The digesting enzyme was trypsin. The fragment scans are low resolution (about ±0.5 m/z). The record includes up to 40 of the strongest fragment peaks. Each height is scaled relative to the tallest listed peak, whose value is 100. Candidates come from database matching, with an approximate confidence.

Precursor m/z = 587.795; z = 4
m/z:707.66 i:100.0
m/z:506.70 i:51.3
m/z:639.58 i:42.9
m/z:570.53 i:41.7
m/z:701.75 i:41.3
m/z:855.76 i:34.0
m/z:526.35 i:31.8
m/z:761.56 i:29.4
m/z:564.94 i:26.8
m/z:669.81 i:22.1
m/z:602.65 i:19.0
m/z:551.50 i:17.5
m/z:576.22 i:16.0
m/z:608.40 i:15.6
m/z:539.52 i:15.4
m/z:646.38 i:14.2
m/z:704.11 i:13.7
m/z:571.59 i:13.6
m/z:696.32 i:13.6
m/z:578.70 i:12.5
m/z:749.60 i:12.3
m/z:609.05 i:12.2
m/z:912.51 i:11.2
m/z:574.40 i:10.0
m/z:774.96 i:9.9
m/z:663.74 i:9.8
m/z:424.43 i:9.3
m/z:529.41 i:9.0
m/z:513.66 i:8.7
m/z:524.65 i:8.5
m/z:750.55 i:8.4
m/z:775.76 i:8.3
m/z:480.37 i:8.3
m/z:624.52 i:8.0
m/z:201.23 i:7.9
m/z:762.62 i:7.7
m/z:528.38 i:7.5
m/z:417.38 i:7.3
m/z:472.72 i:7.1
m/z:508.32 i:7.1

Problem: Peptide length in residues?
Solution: A total of 21 residues.

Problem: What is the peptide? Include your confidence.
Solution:
* DIIAILGMDELSEEDKQSVSR (high)

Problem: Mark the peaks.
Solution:
201.23 → a2
508.32 → b5-H2O
526.35 → b5
539.52 → y9++
570.53 → y15+++
576.22 → y5
608.40 → y16+++
639.58 → y11++
669.81 → y18+++
696.32 → b7
704.11 → y12++ or y6
707.66 → y19+++
761.56 → y13++
855.76 → y15++

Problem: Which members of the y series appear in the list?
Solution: y5, y9, y11, y13, y15, y16, y18 and y19.

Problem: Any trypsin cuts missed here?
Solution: The missed-cleavage count is 1, with no cut after K16.

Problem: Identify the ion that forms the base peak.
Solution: Ion y19+++ is the peak at m/z 707.66: the last 19 residues (IAILGMDELSEEDKQSVSR), charge 3+.

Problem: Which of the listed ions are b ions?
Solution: b5 and b7.